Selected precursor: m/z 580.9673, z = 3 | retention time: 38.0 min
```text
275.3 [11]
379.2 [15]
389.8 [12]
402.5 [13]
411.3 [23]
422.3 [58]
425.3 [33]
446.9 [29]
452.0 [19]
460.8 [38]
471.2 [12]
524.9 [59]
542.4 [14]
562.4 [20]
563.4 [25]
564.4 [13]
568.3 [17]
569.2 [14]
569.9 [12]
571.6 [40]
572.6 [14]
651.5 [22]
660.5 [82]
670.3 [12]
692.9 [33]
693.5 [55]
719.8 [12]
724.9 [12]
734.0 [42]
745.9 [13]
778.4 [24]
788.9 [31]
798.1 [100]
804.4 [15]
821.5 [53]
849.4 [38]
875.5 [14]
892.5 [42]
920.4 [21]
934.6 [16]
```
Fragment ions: 798.1 is b(15)^2, 660.5 is b(13)^2, 524.9 is b(10)^2, 422.3 is y(3), 693.5 is y(6), 821.5 is y(7), 892.5 is y(8), 734.0 is b(14)^2, 460.8 is b(9)^2, 849.4 is b(8), 425.3 is b(8)^2, 446.9 is y(8)^2, 778.4 is b(7), 411.3 is y(7)^2, 651.5 is b(13)-H2O^2, 920.4 is b(9), 562.4 is b(5)-NH3, 452.0 is b(9)-H2O^2, 804.4 is y(7)-NH3, 379.2 is b(3), 875.5 is y(8)-NH3, 745.9 is y(14)^2, 724.9 is b(14)-H2O^2, 389.8 is b(7)^2, 275.3 is y(2)
Best candidate: SYKLSQAAAQDGVFQK
Estimated probability: 99%
Lower-ranked matches: n/a
PTMs: none
Formula: C77H121N21O25
Monoisotopic mass: 1739.8842 Da
Residues the ladder does not order: S1-Y2, L4-A7, D11-V13

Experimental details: The origin of the sample is Magallana gigas. Recorded for this sample: material: gill mitochondria. enzyme=trypsin. Fragmentation: CID. Fragment masses are of low resolution, good to about 0.5 m/z.